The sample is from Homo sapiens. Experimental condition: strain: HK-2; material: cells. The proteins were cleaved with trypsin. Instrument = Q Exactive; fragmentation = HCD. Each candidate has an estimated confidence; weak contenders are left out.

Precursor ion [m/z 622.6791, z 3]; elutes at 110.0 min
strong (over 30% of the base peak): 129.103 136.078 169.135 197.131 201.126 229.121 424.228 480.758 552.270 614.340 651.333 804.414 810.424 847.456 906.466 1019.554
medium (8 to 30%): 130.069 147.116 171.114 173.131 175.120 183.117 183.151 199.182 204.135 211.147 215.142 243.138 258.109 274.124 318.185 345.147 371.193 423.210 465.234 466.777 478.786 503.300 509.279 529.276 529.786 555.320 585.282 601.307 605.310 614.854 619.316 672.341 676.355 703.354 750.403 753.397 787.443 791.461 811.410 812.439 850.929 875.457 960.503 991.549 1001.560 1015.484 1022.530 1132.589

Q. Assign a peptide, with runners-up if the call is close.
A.
* DLAALLHDGIPVVSSSSGK - confident

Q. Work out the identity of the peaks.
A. [(204.135, "y2 +GK"), (465.234, "y5 +SSS"), (552.270, "y6 +S"), (651.333, "y7 +V"), (750.403, "y8 +V"), (847.456, "y9 +P"), (424.228, "y9^2"), (509.279, "y11^2 +GI"), (1132.589, "y12 +D"), (229.121, "b2 +DL"), (371.193, "b4 +AA"), (906.466, "b9"), (1019.554, "b10 +I"), (129.103, "y1-18"), (1001.560, "b10-18"), (201.126, "a2")]

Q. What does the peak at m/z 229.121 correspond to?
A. m/z 229.121 represents b2, namely the first 2 residues (DL), charge 1+.

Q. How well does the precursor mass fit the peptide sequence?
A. Error +13.9 ppm vs. calculated m/z 622.6704.

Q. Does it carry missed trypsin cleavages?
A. None.

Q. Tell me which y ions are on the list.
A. y2, y5, y6, y7, y8, y9, y11 and y12.